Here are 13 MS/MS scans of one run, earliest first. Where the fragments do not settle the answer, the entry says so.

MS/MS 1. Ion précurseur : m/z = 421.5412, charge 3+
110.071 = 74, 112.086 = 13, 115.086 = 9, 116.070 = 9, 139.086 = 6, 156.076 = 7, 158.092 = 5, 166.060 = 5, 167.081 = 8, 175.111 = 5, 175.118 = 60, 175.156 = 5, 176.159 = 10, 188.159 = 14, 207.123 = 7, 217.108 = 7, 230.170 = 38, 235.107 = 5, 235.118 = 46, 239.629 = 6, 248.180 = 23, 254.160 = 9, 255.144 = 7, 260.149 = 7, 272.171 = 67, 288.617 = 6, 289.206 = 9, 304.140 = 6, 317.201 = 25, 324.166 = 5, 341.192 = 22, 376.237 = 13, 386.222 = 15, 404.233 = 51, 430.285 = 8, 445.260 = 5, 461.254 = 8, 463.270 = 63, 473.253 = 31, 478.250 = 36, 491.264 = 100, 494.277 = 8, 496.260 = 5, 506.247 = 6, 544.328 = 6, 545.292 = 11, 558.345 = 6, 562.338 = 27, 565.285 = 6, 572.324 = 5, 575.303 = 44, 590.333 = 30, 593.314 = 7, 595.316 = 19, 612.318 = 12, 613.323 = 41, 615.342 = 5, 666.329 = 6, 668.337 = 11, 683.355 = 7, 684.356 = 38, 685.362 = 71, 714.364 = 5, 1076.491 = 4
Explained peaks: 491.264 = b3 | 110.071 = imm H | 272.171 = y2 | 463.270 = a3 | 175.118 = y1 | 404.233 = b2 | 235.118 = int. PH | 575.303 = y5-H3PO4 | 230.170 = intact tag | 478.250 = y4-H3PO4 | 473.253 = b3-H2O | 590.333 = b4 | 562.338 = a4 | 317.201 = b1 | 341.192 = y3-H3PO4 | 386.222 = b2-H2O | 376.237 = a2 | 112.086 = imm R-NH3 | 289.206 = a1 | 254.160 = y2-H2O | 207.123 = int. PH-CO | 255.144 = y2-NH3 | 239.629 = y4-H3PO4++ | 288.617 = y4++ | 572.324 = b4-H2O | 158.092 = y1-NH3
Putative peptide: (tmt)-SSSVPHS(ph)PR
Certainty: confident
Molecular formula: C47[13C]4H85N15[15N]O19P

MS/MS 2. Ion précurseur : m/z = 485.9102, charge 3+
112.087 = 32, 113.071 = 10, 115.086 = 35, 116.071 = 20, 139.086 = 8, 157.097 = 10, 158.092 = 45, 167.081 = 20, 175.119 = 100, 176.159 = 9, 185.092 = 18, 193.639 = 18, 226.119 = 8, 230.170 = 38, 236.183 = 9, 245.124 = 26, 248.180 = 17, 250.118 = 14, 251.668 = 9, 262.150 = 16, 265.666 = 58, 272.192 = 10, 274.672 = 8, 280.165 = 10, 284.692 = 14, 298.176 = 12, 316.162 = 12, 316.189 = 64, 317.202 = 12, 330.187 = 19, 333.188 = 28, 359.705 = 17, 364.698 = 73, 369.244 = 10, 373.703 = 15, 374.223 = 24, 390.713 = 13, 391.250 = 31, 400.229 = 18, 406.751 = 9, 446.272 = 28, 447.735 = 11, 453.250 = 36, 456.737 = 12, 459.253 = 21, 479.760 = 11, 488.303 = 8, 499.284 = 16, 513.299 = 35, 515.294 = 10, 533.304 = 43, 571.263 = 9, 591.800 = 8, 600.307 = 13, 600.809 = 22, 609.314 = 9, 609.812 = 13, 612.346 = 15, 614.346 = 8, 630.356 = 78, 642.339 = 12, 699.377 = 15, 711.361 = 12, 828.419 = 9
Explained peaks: none
Putative peptide: unidentified

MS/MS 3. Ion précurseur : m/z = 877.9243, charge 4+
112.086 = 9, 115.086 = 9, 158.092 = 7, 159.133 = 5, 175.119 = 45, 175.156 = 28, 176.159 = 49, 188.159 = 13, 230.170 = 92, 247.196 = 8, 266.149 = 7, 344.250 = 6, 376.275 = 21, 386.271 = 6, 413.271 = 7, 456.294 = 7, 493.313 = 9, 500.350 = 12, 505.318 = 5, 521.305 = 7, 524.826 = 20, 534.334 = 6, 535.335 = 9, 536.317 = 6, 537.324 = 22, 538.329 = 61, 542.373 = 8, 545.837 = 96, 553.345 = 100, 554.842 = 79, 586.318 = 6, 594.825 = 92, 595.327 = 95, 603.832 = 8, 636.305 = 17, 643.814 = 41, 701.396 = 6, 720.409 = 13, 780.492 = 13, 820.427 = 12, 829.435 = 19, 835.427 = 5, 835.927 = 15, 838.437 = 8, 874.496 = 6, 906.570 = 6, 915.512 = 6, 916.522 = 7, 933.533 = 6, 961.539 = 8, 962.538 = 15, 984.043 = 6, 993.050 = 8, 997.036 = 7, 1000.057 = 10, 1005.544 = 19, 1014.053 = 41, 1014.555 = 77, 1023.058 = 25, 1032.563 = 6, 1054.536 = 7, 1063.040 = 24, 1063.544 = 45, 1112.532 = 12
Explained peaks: none
Putative peptide: unassigned

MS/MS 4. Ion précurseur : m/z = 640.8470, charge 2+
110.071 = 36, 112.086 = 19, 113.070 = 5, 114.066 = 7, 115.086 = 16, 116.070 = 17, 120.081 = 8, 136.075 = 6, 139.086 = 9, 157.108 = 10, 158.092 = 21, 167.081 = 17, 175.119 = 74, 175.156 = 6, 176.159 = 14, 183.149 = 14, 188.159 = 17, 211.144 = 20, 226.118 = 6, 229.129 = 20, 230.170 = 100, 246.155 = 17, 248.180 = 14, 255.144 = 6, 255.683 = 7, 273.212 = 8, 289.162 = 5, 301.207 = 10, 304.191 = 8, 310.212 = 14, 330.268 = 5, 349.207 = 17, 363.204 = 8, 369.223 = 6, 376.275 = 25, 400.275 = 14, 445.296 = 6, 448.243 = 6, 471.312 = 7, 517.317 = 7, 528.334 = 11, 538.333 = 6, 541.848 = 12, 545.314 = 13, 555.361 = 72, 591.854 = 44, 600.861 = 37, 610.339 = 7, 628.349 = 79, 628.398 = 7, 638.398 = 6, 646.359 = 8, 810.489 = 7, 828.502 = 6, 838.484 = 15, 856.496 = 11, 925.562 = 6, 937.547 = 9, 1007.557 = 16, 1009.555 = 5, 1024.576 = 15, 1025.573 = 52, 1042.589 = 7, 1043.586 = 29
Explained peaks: none
Putative peptide: unidentified

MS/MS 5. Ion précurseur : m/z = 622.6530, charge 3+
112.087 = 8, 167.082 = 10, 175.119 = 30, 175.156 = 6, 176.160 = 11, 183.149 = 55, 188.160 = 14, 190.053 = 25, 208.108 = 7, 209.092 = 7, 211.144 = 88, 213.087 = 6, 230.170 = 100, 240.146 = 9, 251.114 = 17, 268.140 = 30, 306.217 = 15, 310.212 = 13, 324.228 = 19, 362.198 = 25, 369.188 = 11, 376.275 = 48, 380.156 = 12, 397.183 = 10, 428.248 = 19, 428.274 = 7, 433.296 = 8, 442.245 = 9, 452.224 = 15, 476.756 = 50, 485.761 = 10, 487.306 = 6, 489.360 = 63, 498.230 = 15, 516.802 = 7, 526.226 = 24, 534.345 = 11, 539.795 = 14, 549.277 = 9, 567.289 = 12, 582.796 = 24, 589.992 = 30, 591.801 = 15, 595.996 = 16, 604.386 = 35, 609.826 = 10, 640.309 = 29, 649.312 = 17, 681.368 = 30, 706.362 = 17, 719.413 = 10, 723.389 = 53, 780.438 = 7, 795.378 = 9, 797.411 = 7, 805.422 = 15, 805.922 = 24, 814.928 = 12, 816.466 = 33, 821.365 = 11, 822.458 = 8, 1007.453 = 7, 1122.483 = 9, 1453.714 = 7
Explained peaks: none
Putative peptide: no peptide assigned

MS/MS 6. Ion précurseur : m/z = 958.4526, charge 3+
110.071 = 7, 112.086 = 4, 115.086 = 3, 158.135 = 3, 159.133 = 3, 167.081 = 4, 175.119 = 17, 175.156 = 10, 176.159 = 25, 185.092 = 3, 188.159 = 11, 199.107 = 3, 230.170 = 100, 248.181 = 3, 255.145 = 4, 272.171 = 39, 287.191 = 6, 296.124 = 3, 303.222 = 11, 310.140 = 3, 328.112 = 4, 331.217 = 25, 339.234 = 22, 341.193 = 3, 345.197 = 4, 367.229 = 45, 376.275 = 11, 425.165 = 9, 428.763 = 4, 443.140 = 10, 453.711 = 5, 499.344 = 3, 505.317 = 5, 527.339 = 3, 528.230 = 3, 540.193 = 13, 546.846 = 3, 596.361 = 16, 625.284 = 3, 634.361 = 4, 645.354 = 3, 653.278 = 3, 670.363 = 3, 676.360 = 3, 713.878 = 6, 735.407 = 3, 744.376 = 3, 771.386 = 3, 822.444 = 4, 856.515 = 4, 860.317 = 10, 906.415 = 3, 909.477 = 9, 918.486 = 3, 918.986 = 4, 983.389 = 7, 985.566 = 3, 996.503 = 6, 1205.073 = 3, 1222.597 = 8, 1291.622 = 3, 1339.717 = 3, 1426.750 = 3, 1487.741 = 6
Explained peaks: 230.170 = intact tag | 367.229 = b1 | 272.171 = y2 | 339.234 = a1 | 175.119 = y1 | 540.193 = int. PPDDD | 443.140 = int. PDDD | 425.165 = int. PPDD | 110.071 = imm H | 713.878 = y11-H3PO4++ | 453.711 = b6++ | 328.112 = int. PDD | 856.515 = y6-H3PO4 | 255.145 = y2-NH3 | 428.763 = y6-H3PO4++ | 112.086 = imm R-NH3 | 1339.717 = y10-H3PO4 | 985.566 = y7-H3PO4 | 670.363 = y10-H3PO4++ | 906.415 = b6 | 771.386 = y12-H3PO4++ | 341.193 = y3-H3PO4 | 676.360 = b4 | 1205.073 = y20-H3PO4++ | 653.278 = int. PPDDDL | 1426.750 = y11-H3PO4 | 310.140 = int. PPD
Putative peptide: (tmt)-HPPDDDLSQDSPEQEASK(tmt)S(ph)PR
Certainty: fairly confident
Molecular formula: C111[13C]8H188N31[15N]2O47P

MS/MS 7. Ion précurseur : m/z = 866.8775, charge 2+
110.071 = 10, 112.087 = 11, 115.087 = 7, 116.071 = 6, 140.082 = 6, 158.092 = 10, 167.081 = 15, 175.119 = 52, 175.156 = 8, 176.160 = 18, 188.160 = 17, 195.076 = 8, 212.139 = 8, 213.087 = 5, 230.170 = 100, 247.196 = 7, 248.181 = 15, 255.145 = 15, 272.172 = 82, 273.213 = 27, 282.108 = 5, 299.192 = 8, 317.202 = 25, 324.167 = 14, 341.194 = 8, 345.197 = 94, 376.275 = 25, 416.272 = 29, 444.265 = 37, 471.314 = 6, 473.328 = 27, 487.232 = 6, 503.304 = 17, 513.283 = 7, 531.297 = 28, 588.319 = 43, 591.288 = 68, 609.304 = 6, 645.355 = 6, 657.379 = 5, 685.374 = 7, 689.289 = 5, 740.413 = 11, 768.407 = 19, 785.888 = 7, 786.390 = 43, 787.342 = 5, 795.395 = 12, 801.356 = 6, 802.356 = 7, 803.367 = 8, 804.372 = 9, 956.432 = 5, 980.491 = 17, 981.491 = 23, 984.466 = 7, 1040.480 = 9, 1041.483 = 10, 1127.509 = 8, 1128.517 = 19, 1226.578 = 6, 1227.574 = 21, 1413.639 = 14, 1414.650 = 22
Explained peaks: 230.170 = intact tag | 345.197 = b1 | 272.172 = y2 | 591.288 = y5-H3PO4 | 175.119 = y1 | 588.319 = b4 | 444.265 = b2 | 416.272 = a2 | 531.297 = b3 | 317.202 = a1 | 768.407 = b6-CH4SO | 980.491 = b8-CH4SO | 503.304 = a3 | 255.145 = y2-NH3 | 112.087 = imm R-NH3 | 158.092 = y1-NH3 | 803.367 = y7-H3PO4 | 341.194 = y3-H3PO4 | 513.283 = b3-H2O | 685.374 = b5 | 213.087 = int. PD | 657.379 = a5
Putative peptide: (tmt)-DVSGPM(ox)PDSYS(ph)PR
Certainty: fairly confident
Molecular formula: C67[13C]4H111N17[15N]O28PS

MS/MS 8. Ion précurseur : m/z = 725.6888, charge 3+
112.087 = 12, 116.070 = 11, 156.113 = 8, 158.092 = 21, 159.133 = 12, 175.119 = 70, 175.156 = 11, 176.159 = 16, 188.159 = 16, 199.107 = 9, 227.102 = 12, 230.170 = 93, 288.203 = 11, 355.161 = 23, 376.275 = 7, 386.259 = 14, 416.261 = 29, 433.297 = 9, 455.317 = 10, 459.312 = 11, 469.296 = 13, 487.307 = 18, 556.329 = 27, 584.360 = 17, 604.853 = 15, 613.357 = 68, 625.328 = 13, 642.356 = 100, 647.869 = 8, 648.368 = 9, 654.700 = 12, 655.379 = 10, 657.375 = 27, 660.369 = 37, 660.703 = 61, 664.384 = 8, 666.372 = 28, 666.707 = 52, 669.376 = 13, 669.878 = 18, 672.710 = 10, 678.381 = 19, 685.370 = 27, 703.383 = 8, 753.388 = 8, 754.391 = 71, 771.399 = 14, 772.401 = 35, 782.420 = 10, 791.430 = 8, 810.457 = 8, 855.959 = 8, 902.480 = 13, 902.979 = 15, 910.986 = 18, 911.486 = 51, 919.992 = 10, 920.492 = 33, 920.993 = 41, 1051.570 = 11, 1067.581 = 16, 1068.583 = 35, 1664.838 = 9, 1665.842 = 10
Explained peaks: 642.356 = y5 | 230.170 = intact tag | 175.119 = y1 | 613.357 = y8++ | 416.261 = y3 | 685.370 = b4-H3PO4 | 556.329 = b3-H3PO4 | 355.161 = int. PEQ | 158.092 = y1-NH3 | 487.307 = b2 | 584.360 = int. PK(tmt)E | 771.399 = y6 | 625.328 = y5-NH3 | 469.296 = b2-H2O | 112.087 = imm R-NH3 | 288.203 = y2 | 459.312 = a2 | 648.368 = y9-H3PO4++ 13C | 753.388 = y6-H2O | 810.457 = int. PK(tmt)EPE | 647.869 = y9-H3PO4++
Putative peptide: (ac)-SK(tmt)S(ph)ES(ph)PK(tmt)EPEQLR
Certainty: fairly confident
Molecular formula: C81[13C]8H151N21[15N]2O35P2

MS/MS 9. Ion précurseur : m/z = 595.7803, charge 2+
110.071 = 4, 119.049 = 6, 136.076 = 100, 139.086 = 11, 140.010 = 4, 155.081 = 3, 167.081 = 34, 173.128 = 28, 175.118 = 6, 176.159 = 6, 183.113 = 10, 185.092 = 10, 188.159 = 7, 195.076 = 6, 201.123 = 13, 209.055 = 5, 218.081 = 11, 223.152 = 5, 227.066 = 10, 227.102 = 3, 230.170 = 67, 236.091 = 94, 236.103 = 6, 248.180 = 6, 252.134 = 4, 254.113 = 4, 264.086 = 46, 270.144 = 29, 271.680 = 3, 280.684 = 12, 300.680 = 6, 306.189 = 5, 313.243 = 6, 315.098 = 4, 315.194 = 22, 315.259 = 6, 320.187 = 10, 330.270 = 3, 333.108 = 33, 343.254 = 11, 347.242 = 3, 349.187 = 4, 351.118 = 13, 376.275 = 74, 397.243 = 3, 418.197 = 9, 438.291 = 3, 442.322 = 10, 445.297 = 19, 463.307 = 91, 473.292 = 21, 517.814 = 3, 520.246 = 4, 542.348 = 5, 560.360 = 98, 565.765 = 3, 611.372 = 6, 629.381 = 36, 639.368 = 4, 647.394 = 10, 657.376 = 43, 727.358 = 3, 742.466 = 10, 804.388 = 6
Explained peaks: none
Putative peptide: no confident match

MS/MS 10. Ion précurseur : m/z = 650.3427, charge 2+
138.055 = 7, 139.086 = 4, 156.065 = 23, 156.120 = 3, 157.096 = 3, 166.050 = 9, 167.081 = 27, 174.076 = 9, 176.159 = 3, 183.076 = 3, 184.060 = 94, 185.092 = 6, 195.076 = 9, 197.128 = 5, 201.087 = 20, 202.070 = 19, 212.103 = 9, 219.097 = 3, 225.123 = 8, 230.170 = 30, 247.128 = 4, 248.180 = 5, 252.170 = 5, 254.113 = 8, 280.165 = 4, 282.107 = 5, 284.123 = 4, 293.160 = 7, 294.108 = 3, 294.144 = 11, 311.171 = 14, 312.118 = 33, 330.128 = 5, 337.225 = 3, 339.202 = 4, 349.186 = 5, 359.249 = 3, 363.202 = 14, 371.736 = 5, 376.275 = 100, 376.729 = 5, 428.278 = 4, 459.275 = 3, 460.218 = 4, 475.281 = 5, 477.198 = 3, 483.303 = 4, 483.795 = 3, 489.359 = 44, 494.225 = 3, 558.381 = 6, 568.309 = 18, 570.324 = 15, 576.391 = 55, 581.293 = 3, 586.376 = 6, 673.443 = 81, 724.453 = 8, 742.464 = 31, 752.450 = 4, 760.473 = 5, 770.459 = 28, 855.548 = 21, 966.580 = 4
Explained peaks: none
Putative peptide: no confident match

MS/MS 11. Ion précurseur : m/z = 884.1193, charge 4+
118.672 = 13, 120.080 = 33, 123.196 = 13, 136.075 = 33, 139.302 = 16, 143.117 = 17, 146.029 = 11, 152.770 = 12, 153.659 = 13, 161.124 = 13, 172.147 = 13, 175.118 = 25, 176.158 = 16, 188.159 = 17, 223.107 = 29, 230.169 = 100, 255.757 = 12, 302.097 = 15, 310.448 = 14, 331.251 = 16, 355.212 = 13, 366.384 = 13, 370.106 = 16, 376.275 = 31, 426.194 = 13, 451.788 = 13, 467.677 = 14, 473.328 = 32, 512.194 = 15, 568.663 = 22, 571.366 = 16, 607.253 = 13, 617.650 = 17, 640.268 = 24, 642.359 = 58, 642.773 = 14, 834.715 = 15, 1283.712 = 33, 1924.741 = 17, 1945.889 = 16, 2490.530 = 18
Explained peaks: none
Putative peptide: unidentified

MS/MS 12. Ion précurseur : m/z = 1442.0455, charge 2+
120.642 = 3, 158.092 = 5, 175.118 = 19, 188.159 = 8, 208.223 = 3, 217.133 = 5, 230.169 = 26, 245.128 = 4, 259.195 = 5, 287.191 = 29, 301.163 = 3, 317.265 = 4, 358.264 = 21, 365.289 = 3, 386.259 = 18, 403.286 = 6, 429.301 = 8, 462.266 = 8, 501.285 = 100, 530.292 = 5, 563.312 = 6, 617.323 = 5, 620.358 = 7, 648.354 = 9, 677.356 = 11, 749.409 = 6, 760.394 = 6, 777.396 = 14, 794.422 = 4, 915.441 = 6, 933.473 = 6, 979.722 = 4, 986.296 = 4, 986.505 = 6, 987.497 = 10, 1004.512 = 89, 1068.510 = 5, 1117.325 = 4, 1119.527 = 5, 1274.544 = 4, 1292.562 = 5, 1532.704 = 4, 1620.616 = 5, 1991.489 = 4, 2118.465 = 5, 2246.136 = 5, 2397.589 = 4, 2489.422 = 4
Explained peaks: 501.285 = b3 | 1004.512 = y9-CH4SO | 287.191 = b1 | 230.169 = intact tag | 358.264 = a2 | 175.118 = y1 | 386.259 = b2 | 777.396 = b5 | 677.356 = y6 | 648.354 = b4 | 462.266 = y4 | 620.358 = a4 | 760.394 = y7-CH4SO | 563.312 = y5 | 217.133 = int. PF-CO | 1068.510 = y9 | 158.092 = y1-NH3 | 259.195 = a1 | 245.128 = int. PF
Putative peptide: (tmt)-GVDFES(ph)S(ph)EDDDDDPFM(ox)NTSSLR
Certainty: fairly confident
Molecular formula: C109[13C]4H170N27[15N]O54P2S

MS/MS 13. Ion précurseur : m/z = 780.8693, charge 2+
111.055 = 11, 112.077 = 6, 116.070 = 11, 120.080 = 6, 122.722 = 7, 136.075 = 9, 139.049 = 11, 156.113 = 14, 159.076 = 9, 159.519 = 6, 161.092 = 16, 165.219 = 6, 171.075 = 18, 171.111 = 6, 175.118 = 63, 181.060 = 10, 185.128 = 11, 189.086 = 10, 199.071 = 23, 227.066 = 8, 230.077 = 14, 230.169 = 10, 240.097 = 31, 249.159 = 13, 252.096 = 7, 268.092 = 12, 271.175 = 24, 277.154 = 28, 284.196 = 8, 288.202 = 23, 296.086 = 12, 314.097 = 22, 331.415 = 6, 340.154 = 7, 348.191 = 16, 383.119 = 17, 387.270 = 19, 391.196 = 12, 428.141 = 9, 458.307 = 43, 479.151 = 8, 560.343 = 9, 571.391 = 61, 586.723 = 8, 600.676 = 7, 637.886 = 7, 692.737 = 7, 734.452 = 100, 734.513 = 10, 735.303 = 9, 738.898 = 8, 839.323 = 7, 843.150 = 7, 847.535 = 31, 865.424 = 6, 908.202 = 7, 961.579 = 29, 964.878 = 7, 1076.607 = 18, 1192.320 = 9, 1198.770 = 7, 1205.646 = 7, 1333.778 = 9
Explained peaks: none
Putative peptide: no peptide assigned

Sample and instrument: The material is from Homo sapiens. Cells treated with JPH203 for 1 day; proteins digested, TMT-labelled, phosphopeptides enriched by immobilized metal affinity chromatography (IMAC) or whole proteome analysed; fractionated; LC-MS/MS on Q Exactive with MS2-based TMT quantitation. Sample details: strain: KKU-100; material: biliary tract cancer cells; extract: IMAC phosphopeptide enrichment. Enzyme used for proteolysis: trypsin. Data were collected on Q Exactive.